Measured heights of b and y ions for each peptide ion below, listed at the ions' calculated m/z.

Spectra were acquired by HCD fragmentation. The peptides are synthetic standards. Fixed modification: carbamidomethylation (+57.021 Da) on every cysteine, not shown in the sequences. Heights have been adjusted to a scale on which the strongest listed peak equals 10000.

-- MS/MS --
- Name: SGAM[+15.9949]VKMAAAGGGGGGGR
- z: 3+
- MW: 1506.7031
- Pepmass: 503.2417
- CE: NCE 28
m/z	rel_int	ion
145.061	700	b2
175.119	600	y1
202.106	700	y5^2+
216.098	900	b3
230.617	1200	y6^2+
259.128	1300	y7^2+
287.638	1200	y8^2+
289.162	600	y3
323.157	900	y9^2+
346.183	1801	y4
363.133	1200	b4
396.691	300	b8^2+
403.205	2900	y5
432.209	1200	b9^2+
460.226	4700	y6
462.202	1300	b5
467.728	300	b10^2+
496.239	300	b11^2+
517.248	5200	y7
573.296	300	y14^2+
574.269	10000	y8
590.297	600	b6
645.306	2500	y9
646.814	700	y15^2+
682.332	400	y16^2+
716.343	1100	y10
721.337	300	b7
792.374	1300	b8
863.411	2100	b9
918.421	700	y12
934.448	1000	b10
991.470	200	b11

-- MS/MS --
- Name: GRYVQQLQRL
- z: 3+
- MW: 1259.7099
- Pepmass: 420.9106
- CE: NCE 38
m/z	rel_int	ion
132.102	800	y1
214.130	8901	b2
288.203	1801	y2
302.664	200	b5^2+
377.193	7100	b3
416.262	10000	y3
476.262	6201	b4
529.346	6099	y4
604.320	3899	b5
657.404	2800	y5
732.379	1200	b6

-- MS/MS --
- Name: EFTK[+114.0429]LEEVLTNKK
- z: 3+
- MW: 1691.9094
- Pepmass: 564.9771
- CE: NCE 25
m/z	rel_int	ion
147.113	800	y1
245.653	100	y4^2+
275.208	300	y2
277.118	1000	b2
302.195	1400	y5^2+
351.729	2200	y6^2+
389.251	900	y3
416.250	1200	y7^2+
431.719	200	b6^2+
480.772	1700	y8^2+
490.298	5000	y4
537.314	2800	y9^2+
603.382	6802	y5
652.840	1300	b10^2+
658.383	2000	y10^2+
702.451	2800	y6
708.906	10000	y11^2+
733.388	200	b5
773.909	400	b12^2+
782.441	1000	y12^2+
831.493	2400	y7
862.430	300	b6
960.536	900	y8
991.473	700	b7
1090.542	400	b8

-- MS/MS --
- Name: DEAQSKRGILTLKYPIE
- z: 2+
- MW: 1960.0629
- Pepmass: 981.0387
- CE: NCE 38
m/z	rel_int	ion
148.060	1000	y1
245.077	4800	b2
261.145	3999	y2
316.114	1600	b3
358.197	10000	y3
444.173	700	b4
521.261	3101	y4
531.205	500	b5
600.323	600	b11^2+
656.865	600	b12^2+
720.912	1300	b13^2+
802.444	1600	b14^2+
815.401	1200	b7
872.422	500	b8
985.506	1300	b9
1098.590	700	b10
1199.638	800	b11
1312.722	1600	b12
1440.817	3401	b13
1603.880	1000	b14

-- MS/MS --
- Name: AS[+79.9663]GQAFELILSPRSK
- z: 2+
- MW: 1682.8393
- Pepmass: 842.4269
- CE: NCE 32
m/z	rel_int	ion
147.113	700	y1
487.299	4700	y4
574.331	9600	y5
595.351	400	y10^2+
630.869	700	y11^2+
687.415	10000	y6
694.898	700	y12^2+
723.409	400	y13^2+
800.499	7300	y7
913.583	6099	y8
1042.625	7500	y9
1189.694	6299	y10
1260.731	4099	y11

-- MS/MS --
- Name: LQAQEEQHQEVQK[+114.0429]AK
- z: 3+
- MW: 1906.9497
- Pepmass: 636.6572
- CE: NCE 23
m/z	rel_int	ion
242.150	2700	b2
313.187	400	b3
482.728	100	b8^2+
541.291	100	y8^2+
588.346	200	y4
605.320	200	y9^2+
611.278	200	b10^2+
660.813	100	b11^2+
669.842	400	y10^2+
687.415	100	y5
734.363	600	y11^2+
798.392	900	y12^2+
833.911	10000	y13^2+
897.940	600	y14^2+

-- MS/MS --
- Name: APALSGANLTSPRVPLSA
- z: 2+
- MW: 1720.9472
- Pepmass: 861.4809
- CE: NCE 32
m/z	rel_int	ion
169.097	6699	b2
177.087	700	y2
240.134	8501	b3
353.218	1899	b4
387.224	1801	y4
497.272	900	b6
568.309	900	b7
682.352	700	b8
739.446	4099	y7
795.436	1100	b9
816.957	1100	b17^2+
825.962	1200	y17^2+
826.478	4299	y8
927.526	7002	y9
1040.610	2600	y10
1154.653	3701	y11
1225.690	2200	y12
1282.711	6299	y13
1369.743	10000	y14
1482.828	1500	y15
1553.865	2500	y16

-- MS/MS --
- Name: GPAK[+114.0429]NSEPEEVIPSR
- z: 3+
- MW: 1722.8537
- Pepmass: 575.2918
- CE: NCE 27
m/z	rel_int	ion
155.081	600	b2
175.119	500	y1
180.106	400	y3^2+
226.119	300	b3
236.648	300	y4^2+
359.204	8501	y3
399.691	400	b7^2+
448.217	400	b8^2+
463.751	10000	y8^2+
468.257	1300	b4
472.288	4500	y4
512.738	300	b9^2+
571.356	4600	y5
577.260	1500	b10^2+
582.299	800	b5
626.794	800	b11^2+
669.331	700	b6
700.399	5200	y6
749.878	300	y12^2+
798.374	6299	b7
829.441	2200	y7
926.494	4399	y8
1024.469	800	b9
1153.512	900	b10
1252.580	800	b11

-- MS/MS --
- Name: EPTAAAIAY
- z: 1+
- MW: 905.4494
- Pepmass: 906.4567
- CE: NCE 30
m/z	rel_int	ion
253.118	548	y2
328.150	548	b3
399.187	1233	b4
470.225	3562	b5
541.262	10000	b6
654.346	2739	b7
725.383	822	b8

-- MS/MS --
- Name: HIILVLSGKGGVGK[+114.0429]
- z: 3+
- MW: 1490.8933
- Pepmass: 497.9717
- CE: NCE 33
m/z	rel_int	ion
251.150	5801	b2
261.156	3101	y1
318.177	1600	y2
364.234	3301	b3
417.246	900	y3
458.764	300	y9^2+
474.267	1400	y4
477.318	7998	b4
509.824	200	b10^2+
531.289	800	y5
538.335	400	b11^2+
576.387	10000	b5
587.869	200	b12^2+
616.380	200	b13^2+
621.382	200	y12^2+
659.383	1600	y6
689.471	1400	b6
716.405	1400	y7
776.503	500	b7
803.437	2900	y8
916.521	1000	y9
1015.589	400	y10

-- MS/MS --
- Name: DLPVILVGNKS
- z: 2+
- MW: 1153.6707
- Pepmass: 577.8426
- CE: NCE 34
m/z	rel_int	ion
106.050	400	y1
229.118	1801	b2
234.145	800	y2
326.171	1700	b3
348.188	500	y3
405.209	3201	y4
425.239	1300	b4
463.787	10000	y9^2+
504.278	3301	y5
538.324	800	b5
617.362	3899	y6
651.408	300	b6
730.446	5601	y7
829.514	1400	y8
926.567	3501	y9

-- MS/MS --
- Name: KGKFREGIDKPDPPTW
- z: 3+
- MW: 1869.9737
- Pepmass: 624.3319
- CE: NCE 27
m/z	rel_int	ion
186.124	200	b2
205.097	2100	y1
306.145	1300	y2
314.219	200	b3
403.198	1200	y3
458.772	100	b8^2+
500.250	8599	y4
516.285	900	b9^2+
580.333	1100	b10^2+
615.277	200	y5
628.859	500	b11^2+
686.373	10000	b12^2+
705.854	200	y12^2+
712.330	200	y6
734.899	1200	b13^2+
779.388	300	y13^2+
783.425	600	b14^2+
833.949	1899	b15^2+
840.425	200	y7
843.436	300	y14^2+
871.947	1899	y15^2+
916.536	100	b8
1031.563	700	b9

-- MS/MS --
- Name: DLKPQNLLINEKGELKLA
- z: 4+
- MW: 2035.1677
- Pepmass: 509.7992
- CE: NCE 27
m/z	rel_int	ion
203.139	1833	y2
229.118	2000	b2
331.234	500	y3
348.687	1833	b6^2+
372.220	500	y10^3+
405.229	1000	b7^2+
409.915	667	y11^3+
444.318	333	y4
461.771	333	b8^2+
501.285	3833	y9^2+
557.827	9502	y10^2+
560.661	833	y15^3+
582.325	1333	b5
603.359	7832	y16^3+
614.369	10000	y11^2+
630.382	500	y6
641.054	500	y17^3+
670.911	2500	y12^2+
696.367	4333	b6
727.932	500	y13^2+
809.452	1333	b7
1001.563	333	y9

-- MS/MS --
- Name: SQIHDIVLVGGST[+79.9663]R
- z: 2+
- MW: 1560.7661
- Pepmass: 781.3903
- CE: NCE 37
m/z	rel_int	ion
175.119	4600	y1
216.098	10000	b2
329.182	900	b3
466.241	2400	b4
557.208	1300	y5
581.268	6699	b5
656.276	700	y6
694.352	3000	b6
769.360	1100	y7
793.420	3201	b7
868.429	1801	y8
906.504	600	b8
1096.540	1700	y10